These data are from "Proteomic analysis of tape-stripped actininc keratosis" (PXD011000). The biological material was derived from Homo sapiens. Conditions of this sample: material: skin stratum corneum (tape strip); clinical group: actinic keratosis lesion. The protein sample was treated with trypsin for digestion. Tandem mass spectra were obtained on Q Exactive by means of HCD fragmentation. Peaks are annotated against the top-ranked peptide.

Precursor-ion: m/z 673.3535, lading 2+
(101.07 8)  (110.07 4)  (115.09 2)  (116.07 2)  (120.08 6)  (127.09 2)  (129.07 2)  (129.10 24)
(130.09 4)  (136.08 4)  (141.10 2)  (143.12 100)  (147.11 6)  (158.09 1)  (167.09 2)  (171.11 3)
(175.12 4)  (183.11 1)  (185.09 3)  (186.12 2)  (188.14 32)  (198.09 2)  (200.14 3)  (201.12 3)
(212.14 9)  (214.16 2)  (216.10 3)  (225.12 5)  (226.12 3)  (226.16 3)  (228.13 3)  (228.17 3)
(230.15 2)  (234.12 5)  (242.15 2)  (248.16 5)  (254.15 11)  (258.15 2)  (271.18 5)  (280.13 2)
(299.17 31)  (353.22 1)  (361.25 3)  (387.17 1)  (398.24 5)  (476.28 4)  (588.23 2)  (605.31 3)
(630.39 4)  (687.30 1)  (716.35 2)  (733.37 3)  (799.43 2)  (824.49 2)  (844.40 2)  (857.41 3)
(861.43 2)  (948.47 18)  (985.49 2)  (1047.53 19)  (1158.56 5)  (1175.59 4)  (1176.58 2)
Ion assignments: 147.11 (y1) | 248.16 (y2) | 361.25 (y3) | 476.28 (y4) | 605.31 (y5) | 733.37 (y6) | 861.43 (y7) | 948.47 (y8) | 1047.53 (y9) | 1175.59 (y10) | 171.11 (b1) | 299.17 (b2) | 398.24 (b3) | 129.10 (y1-H2O) | 130.09 (y1-NH3) | 230.15 (y2-H2O) | 716.35 (y6-NH3) | 844.40 (y7-NH3) | 1158.56 (y10-NH3) | 143.12 (a1) | 271.18 (a2) | 198.09 (int(SQ-H2O)) | 200.14 (int(QV-CO)) | 216.10 (int(SQ)) | 228.13 (int(QV)) | 101.07 (imm Q)
Putative peptide: (cam)-LQVSQQEDITK (prob. 0.90)
Modified residues: carbamidomethylation on the N-terminus
Calculated monoisotopic mass: 1344.6885 Da
Error: +2.9 ppm
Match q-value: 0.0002
Protein: Inositol monophosphatase 1 (IMPA1, P29218)
Residues: 146-156
Organism: Homo sapiens
Order not shown by the fragments: none